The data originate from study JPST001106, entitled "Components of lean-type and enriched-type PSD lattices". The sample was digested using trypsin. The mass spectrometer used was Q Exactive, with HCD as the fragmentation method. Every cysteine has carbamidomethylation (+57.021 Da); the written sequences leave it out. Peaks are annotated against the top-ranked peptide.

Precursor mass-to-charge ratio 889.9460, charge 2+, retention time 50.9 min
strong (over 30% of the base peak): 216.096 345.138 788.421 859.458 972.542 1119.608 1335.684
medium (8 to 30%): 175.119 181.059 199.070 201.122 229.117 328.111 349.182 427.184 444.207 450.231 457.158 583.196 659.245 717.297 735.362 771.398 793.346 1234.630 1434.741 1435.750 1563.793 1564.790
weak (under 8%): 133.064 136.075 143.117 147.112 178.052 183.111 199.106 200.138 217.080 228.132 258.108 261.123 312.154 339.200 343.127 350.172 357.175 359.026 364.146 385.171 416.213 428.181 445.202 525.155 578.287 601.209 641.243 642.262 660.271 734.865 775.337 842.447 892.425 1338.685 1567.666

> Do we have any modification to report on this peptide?
No modifications to list.

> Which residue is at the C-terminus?
The residue is arginine (R).

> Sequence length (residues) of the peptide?
The peptide has 16 residues.

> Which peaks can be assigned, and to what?
y1 at 175.119, y3 at 349.182, y4 at 450.231, y5 at 578.287, y7 at 788.421, y8 at 859.458, y9 at 972.542, y10 at 1119.608, y11 at 1234.630, y12 at 1335.684, y13 at 1434.741, y14 at 1563.793, b2 at 216.096, b3 at 345.138, b4 at 444.207, y7-NH3 at 771.398, b2-NH3 at 199.070, b3-NH3 at 328.111, b4-NH3 at 427.184, b6-H2O at 642.262, a4 at 416.213, int VT-H2O at 183.111, int VT at 201.122, int TD at 217.080, int EV at 229.117, int QE at 258.108, int PLQ at 339.200, int QEV at 357.175, int TDF at 364.146, y13 isotope at 1435.750, y14 isotope at 1564.790

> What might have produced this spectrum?
#1 SQEVTDFLAPLQTSSR (confidence 0.99)

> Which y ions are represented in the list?
y1, y3, y4, y5, y7, y8, y9, y10, y11, y12, y13 and y14.

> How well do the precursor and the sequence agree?
Calc. m/z 889.9496, error -4.0 ppm.